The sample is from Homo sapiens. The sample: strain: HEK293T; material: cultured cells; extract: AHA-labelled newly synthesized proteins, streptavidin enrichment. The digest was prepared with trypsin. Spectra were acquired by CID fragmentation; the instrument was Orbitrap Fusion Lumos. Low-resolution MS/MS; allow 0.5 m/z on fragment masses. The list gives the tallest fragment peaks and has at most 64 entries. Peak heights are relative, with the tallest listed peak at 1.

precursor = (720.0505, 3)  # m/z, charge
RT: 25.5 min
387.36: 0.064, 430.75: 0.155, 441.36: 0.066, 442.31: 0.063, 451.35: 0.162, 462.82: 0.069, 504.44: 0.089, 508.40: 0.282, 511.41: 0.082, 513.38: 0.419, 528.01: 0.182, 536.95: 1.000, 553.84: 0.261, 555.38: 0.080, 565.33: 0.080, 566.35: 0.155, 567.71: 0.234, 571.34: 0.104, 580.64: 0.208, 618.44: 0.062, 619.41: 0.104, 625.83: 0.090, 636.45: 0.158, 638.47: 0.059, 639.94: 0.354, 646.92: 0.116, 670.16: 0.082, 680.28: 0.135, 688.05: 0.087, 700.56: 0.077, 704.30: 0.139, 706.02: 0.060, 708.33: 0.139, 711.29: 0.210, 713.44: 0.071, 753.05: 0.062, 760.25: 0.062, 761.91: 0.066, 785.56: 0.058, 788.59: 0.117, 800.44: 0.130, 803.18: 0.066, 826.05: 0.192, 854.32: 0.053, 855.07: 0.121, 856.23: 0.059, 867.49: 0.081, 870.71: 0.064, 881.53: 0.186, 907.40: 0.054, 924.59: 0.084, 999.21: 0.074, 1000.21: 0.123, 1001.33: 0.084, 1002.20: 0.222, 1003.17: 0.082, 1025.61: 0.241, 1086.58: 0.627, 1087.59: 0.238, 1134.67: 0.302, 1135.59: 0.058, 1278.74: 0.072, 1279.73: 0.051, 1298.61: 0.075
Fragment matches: y4²⁺ 387.36, y5²⁺ 430.75, y1 451.35, y2 508.40, y7-H2O²⁺ 528.01, y7²⁺ 536.95, y3-H2O 618.44, y3-NH3 619.41, y3 636.45, b3 638.47, b11²⁺ 761.91, b4 785.56, b12²⁺ 826.05, b7 1086.58, b7 iso1 1087.59, b9 1298.61
Best candidate: [TMTpro]-LGYFSVDPDSHQGK[TMTpro]
Confidence: 0.99
Mods: a TMTpro tag on the N-terminus and a TMTpro tag on K14; Elemental formula: C85[13C]14H150N20[15N]4O29; Precursor mass error: -2.5 ppm; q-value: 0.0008; Source protein: Glutamine--tRNA ligase (QARS1, P47897); Protein positions: 746-759; Protein's organism: Homo sapiens; Neutral mass: 2157.130 Da